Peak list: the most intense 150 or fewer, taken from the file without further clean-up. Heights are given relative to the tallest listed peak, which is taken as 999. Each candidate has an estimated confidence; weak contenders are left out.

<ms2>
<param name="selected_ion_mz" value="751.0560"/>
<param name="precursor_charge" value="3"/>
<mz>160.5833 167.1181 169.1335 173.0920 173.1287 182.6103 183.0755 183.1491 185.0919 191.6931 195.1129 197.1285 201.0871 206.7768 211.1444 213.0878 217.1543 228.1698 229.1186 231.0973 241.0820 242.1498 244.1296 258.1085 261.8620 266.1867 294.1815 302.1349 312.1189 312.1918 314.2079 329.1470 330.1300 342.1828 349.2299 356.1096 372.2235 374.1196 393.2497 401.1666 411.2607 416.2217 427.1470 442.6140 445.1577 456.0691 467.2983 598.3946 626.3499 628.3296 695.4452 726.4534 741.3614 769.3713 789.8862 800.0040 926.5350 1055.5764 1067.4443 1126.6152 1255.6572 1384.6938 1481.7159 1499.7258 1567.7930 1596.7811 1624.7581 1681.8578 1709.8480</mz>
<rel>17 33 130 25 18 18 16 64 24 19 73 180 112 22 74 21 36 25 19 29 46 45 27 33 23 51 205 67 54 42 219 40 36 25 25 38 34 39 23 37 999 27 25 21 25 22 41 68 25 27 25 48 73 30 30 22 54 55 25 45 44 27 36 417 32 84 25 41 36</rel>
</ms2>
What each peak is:
mz,ion
217.1543,y2+
314.2079,y3+
411.2607,y4+
244.1296,b2+
372.2235,b3+
598.3946,b5+
726.4534,b6+
926.5350,b8+
1055.5764,b9+
1126.6152,b10+
1255.6572,b11+
628.3296,b11++
1384.6938,b12+
1499.7258,b13+
1596.7811,b14+
1709.8480,b15+
393.2497,y4-H2O+
467.2983,b4-H2O+
1481.7159,b13-H2O+
741.3614,b13-H2O++
789.8862,b14-H2O++
1681.8578,a15+
167.1181,internal PP-CO
169.1335,internal PV-CO
173.0920,internal EA-CO
183.0755,internal EA-H2O
183.1491,internal PL-CO
185.0919,internal DP-CO
195.1129,internal PP
197.1285,internal PV
201.0871,internal EA
211.1444,internal PL
213.0878,internal DP
242.1498,internal LQ
258.1085,internal QE
294.1815,internal PPV
312.1189,internal EAE-H2O
329.1470,internal QEA
330.1300,internal EAE
342.1828,internal PLM
356.1096,internal EED-H2O
374.1196,internal EED
401.1666,internal EAEA
445.1577,internal AEED
Candidate peptides:
  KDKILQEAEAEEDPLMPPVV, 99%
PTMs: none | Elemental formula: C99H163N23O34S | Calculated monoisotopic mass: 2250.1454 Da | Error: +0.4 ppm | Backbone bonds with an ion: 15 of 19 | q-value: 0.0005 | From protein: Large ribosomal subunit protein uL4m (mrpl-4, O17005) | Species: Caenorhabditis elegans | Order not shown by the fragments: K1-D2, E7-A8

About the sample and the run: The sample is from Caenorhabditis elegans. Sample conditions: strain: syp-4::ha(ie29); gfp::cosa-1(meIs8); genotype: HA-tagged SYP-4, GFP-tagged COSA-1; material: meiotic nuclei from germline; time: young adult (48 hours after L1); medium: peptone-enriched nematode growth medium with E. coli OP50; treatment: bait: anti-HA antibody (SYP-4::HA); extract: anti-HA immunoprecipitation, in-gel digestion. Proteins were cut into peptides with chymotrypsin.